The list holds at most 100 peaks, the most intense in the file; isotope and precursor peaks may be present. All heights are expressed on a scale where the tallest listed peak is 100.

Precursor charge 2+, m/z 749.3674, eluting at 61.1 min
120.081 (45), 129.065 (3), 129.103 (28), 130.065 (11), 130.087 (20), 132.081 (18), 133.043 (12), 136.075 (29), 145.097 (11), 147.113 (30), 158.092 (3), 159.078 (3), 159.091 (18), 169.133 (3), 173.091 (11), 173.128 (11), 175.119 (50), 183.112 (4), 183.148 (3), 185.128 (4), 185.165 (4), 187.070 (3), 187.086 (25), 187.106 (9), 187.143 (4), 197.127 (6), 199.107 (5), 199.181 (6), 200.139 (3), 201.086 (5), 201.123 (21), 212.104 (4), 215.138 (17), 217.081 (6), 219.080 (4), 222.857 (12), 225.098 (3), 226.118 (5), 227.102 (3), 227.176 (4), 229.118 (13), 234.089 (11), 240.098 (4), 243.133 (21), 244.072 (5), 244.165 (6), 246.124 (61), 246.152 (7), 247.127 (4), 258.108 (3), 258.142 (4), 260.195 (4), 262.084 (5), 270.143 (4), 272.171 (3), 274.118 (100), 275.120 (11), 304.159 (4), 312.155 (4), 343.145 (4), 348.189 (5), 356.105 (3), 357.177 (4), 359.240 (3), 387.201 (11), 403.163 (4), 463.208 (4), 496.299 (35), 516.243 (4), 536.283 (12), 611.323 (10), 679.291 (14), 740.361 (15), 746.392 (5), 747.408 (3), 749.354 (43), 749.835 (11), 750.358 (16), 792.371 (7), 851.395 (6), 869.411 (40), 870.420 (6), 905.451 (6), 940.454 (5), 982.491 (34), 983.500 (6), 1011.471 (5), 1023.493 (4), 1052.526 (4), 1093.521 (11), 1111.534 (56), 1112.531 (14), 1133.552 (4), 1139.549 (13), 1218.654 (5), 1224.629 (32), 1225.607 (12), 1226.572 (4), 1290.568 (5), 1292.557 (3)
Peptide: SWIELEEDHLAR
Certainty: near certain, 99%
PTMs: none
Calculated monoisotopic mass: 1496.7260 Da
Protein match: HSPB1-associated protein 1 (Hspbap1, Q8BK58)
Residues: 271-282
Measured neutral mass: 1496.720 Da
Peak annotations:
175.12 → y(1) +R
246.15 → y(2) +A
359.24 → y(3) +L
496.30 → y(4) +H
611.32 → y(5) +D
740.36 → y(6) +E
869.41 → y(7) +E
982.49 → y(8) +L
1111.53 → y(9) +E
1224.63 → y(10) +I
274.12 → b(2) +SW
387.20 → b(3) +I
516.24 → b(4) +E
158.09 → y(1)-NH3
851.40 → y(7)-H2O
1093.52 → y(9)-H2O
246.12 → a(2)
185.13 → internal LA
215.14 → internal IE-CO
243.13 → internal IE
159.09 → immonium W
247.13 → a(2) 13C
275.12 → b(2) 13C
870.42 → y(7) 13C
983.50 → y(8) 13C
1112.53 → y(9) 13C

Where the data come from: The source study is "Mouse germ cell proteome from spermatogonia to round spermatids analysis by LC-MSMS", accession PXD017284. Derived from Mus musculus. Experimental condition: material: male germ cells; time: round spermatids; fraction: fraction 1. The proteins were cleaved with trypsin. Spectra were acquired by HCD fragmentation; the instrument was Q Exactive HF.